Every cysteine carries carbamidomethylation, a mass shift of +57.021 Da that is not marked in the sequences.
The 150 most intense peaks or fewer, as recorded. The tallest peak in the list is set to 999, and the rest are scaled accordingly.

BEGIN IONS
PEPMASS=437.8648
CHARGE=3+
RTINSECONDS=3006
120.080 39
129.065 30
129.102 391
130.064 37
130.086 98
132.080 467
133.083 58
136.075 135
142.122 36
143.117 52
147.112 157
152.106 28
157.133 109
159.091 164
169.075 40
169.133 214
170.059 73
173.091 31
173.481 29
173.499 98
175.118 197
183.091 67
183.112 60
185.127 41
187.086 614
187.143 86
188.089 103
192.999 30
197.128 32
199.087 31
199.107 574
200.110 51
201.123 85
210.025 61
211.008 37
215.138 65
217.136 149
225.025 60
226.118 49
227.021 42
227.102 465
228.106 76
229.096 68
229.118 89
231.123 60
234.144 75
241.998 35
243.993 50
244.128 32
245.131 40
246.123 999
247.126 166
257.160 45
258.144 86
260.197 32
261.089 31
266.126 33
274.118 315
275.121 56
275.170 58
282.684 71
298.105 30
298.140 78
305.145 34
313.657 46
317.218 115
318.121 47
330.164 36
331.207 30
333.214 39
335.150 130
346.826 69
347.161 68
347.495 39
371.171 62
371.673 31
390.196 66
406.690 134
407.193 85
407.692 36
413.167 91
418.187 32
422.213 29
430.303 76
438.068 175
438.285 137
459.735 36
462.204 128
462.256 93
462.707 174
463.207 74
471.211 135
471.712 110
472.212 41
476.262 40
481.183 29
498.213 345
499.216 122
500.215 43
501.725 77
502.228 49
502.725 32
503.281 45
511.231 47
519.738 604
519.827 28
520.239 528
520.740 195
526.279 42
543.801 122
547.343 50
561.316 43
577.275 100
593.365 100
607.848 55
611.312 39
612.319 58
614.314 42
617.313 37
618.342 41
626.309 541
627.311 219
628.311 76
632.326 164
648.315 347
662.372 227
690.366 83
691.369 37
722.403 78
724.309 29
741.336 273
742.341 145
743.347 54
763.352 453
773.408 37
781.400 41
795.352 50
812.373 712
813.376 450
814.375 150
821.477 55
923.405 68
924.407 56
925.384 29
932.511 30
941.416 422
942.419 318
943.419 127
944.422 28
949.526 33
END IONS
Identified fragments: 246.123 a(2); 812.373 y(6); 519.738 y(8)²⁺; 199.107 int. PE-CO; 626.309 y(4); 520.239 y(8)²⁺ isotope; 227.102 int. PE; 813.376 y(6) isotope; 941.416 y(7); 498.213 y(3); 942.419 y(7) isotope; 274.118 b(2); 741.336 y(5); 627.311 y(4) isotope; 175.118 y(1); 520.740 y(8)²⁺ 2nd isotope; 247.126 a(2) isotope; 159.091 imm. W; 814.375 y(6) 2nd isotope; 742.341 y(5) isotope; 136.075 imm. Y; 471.211 y(7)²⁺; 406.690 y(6)²⁺; 335.150 y(2); 462.204 y(7)-H2O²⁺; 943.419 y(7) 2nd isotope; 499.216 y(3) isotope; 471.712 y(7)²⁺ isotope; 413.167 int. PEAD; 407.193 int. DKY; 298.140 int. PEA; 228.106 int. PE isotope; 628.311 y(4) 2nd isotope; 346.826 y(8)³⁺; 347.161 y(8)³⁺ isotope; 923.405 y(7)-H2O; 371.171 b(3); 275.121 b(2) isotope; 924.407 y(7)-H2O isotope; 743.347 y(5) 2nd isotope; 200.110 int. PE-CO isotope; 795.352 y(6)-NH3; 318.121 y(2)-NH3; 313.657 y(4)²⁺; 472.212 y(7)²⁺ 2nd isotope; 347.495 y(8)³⁺ 2nd isotope; 305.145 y(4)-NH3²⁺; 244.128 int. DK; 481.183 y(3)-NH3; 724.309 y(5)-NH3; 944.422 y(7) 3rd isotope
Likeliest peptide: SWPEADKYCR (0.99)
Modified residues: only the fixed ones; Calculated mass: 1310.5714 Da; Precursor error: +0.9 ppm; Bond coverage: 8 of 9; Measured neutral mass: 1310.573 Da; Order not fixed by the main ion series: S1-W2

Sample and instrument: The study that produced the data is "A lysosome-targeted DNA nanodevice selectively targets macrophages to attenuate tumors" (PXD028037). Source species: Mus musculus. The study asks why tumor-associated macrophages cross-present antigens poorly, linking this to hyperactive lysosomal cysteine protease activity, and tests a lysosome-targeted DNA nanodevice (E64-DNA) that inhibits these proteases in mouse tumor models. Proteomics compared whole-cell lysates of M1 and M2 bone marrow-derived macrophages and sorted M1-like and M2-like tumor-associated macrophages. Proteolysis: trypsin. Instrument and fragmentation method: Orbitrap Fusion Lumos, HCD.